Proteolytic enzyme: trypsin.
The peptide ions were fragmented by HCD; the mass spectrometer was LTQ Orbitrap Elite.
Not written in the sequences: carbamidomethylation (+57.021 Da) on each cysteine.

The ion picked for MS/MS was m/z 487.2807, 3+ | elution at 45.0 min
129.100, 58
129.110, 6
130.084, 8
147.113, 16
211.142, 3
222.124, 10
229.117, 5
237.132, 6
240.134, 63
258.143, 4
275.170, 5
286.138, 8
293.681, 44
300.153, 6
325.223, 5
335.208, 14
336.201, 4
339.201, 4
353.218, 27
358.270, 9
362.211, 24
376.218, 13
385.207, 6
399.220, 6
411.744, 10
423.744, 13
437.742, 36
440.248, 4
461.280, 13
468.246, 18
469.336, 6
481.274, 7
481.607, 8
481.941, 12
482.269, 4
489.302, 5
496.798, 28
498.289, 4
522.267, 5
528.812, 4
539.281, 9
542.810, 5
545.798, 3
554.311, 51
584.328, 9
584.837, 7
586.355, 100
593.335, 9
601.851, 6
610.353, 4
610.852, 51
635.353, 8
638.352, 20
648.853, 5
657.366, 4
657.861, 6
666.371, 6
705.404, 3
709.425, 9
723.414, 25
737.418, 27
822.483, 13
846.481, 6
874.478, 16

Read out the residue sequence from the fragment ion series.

Given a precursor m/z of 487.2807 and a charge of 3+, the neutral mass equals 1458.820 Da.

Beginning at water plus a proton (19.018), read the y ions from the C-terminus:
y1 147.113: +128.095 = K
y2 275.170: +128.057 = Q
y3 376.218: +101.048 = T
y4 489.302: +113.084 = L/I
y5 586.355: +97.053 = P
y6 723.414: +137.059 = H
y7 822.483: +99.069 = V
Subtract the last y ion from the whole peptide (MH+): 637.34 = residues left unassigned

b series, N-terminal residue first, counted from a proton (1.007):
b 240.134: +239.127 = residues left unassigned
b 353.218: +113.084 = L/I
b 468.246: +115.028 = D
b 539.281: +71.035 = A
b 638.352: +99.071 = V
b 737.418: +99.066 = V
b 874.478: +137.060 = H

That gives {239.127}LDAVVHPLTQK; these steps do not settle the rest. L is written for L/I.

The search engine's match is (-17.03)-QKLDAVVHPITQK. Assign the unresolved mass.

239.127 = (-17.03)-QK (calculated 239.127)
The whole peptide comes to 1458.819 Da, against 1458.820 measured.

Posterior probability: 99%
Labelled peaks:
- 130.084: y1-NH3
- 147.113: y1
- 211.142: PI internal
- 222.124: b2-H2O
- 229.117: LD internal
- 237.132: VH internal
- 240.134: b2
- 258.143: y2-NH3
- 275.170: y2
- 286.138: DAV internal
- 293.681: y5^2
- 300.153: LDA internal
- 325.223: a3
- 335.208: b3-H2O
- 336.201: VVH internal
- 353.218: b3
- 362.211: y6^2
- 376.218: y3
- 385.207: DAVV internal
- 399.220: LDAV internal
- 411.744: y7^2
- 437.742: b8^2
- 440.248: a4
- 461.280: y8^2
- 468.246: b4
- 481.274: precursor-H2O^3
- 481.607: precursor-NH3^3
- 481.941: precursor-NH3^3 13C
- 489.302: y4
- 496.798: y9^2
- 539.281: b5
- 542.810: b10^2
- 545.798: y10-NH3^2
- 554.311: y10^2
- 584.328: b11-H2O^2
- 586.355: y5
- 593.335: b11^2
- 601.851: y11-H2O^2
- 610.353: a6
- 610.852: y11^2
- 638.352: b6
- 648.853: b12-NH3^2
- 657.366: b12^2
- 705.404: y6-H2O
- 709.425: a7
- 723.414: y6
- 737.418: b7
- 822.483: y7
- 846.481: a8
- 874.478: b8